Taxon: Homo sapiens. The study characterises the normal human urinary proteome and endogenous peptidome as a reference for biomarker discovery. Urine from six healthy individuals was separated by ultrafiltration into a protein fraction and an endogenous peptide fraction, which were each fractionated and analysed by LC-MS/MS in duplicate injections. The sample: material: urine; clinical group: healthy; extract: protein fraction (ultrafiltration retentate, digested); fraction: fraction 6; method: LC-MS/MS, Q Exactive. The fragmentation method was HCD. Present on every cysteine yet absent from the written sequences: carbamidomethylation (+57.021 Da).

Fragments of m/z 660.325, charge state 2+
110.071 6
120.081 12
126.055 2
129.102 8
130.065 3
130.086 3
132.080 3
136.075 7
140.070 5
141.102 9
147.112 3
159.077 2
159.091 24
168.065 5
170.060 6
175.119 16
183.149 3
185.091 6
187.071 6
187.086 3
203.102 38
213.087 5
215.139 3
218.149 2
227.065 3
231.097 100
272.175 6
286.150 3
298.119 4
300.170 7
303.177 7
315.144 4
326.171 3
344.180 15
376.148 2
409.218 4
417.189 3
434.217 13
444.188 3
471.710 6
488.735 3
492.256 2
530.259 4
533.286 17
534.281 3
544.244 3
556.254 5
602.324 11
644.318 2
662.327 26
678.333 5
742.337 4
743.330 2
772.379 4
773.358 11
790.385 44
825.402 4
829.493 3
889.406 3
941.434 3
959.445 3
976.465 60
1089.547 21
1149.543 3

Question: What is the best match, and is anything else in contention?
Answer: TEIWQEVMQR [almost certain]

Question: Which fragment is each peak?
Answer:
159.091,immonium W
175.119,y1
203.102,a2
213.087,b2-18
231.097,b2
272.175,internal-IW-28
286.150,y2-17
300.170,internal-IW
303.177,y2
315.144,internal-WQ
326.171,b3-18
344.180,b3
417.189,y3-17
434.217,y3
444.188,internal-WQE
488.735,y7^2
530.259,b4
533.286,y4
644.318,y5-18
662.327,y5
772.379,y6-18
773.358,y6-17
790.385,y6
959.445,y7-17
976.465,y7
1089.547,y8